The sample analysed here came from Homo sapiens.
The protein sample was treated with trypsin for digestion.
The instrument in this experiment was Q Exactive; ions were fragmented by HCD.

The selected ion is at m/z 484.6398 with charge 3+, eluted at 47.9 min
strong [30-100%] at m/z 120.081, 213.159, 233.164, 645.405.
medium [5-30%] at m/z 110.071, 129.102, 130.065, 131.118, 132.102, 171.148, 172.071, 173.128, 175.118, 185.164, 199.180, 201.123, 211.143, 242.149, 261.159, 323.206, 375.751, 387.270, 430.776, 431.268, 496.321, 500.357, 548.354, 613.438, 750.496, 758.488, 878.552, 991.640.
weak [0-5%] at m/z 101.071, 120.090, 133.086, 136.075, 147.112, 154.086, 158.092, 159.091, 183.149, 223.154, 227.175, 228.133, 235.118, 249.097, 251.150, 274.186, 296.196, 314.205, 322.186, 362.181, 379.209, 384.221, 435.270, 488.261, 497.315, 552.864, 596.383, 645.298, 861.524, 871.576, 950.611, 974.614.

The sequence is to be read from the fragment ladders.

The precursor is at m/z 484.6398, its charge is 3+, and its neutral mass is 1450.898 Da.

y ions in order from the C-terminus, measured from water plus a proton (19.018):
y1 175.118: +156.100 = R
y2 274.186: +99.068 = V
y3 387.270: +113.084 = L/I
y4 500.357: +113.087 = L/I
y5 613.438: +113.081 = L/I
y6 750.496: +137.058 = H
y7 878.552: +128.056 = Q
y8 991.640: +113.088 = L/I
What remains between the final y ion and the whole peptide (MH+)? 460.26 = unidentified residues

Reading, N- to C-terminus: [460.26]LQHLLLVR (unresolved stretches are given as masses). L is written for L/I.

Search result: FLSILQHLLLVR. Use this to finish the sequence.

The gap of 460.26 is FLSI, calculated 460.269.
Peptide mass: 1450.902 Da (calculated).

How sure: 99%
Marked peaks: 175.118 y1, 274.186 y2, 387.270 y3, 500.357 y4, 613.438 y5, 750.496 y6, 375.751 y6^2+, 878.552 y7, 991.640 y8, 496.321 y8^2+, 552.864 y9^2+, 596.383 y10^2+, 261.159 b2, 158.092 y1-NH3, 861.524 y7-NH3, 431.268 y7-NH3^2+, 974.614 y8-NH3, 233.164 a2, 173.128 internal LS-CO, 185.164 internal LV-CO, 199.180 internal IL-CO, 201.123 internal LS, 213.159 internal LV, 223.154 internal HL-CO, 227.175 internal IL, 242.149 internal LQ, 251.150 internal HL, 296.196 internal LSI-H2O, 314.205 internal LSI, 379.209 internal LQH, 101.071 imm. Q, 110.071 imm. H, 120.081 imm. F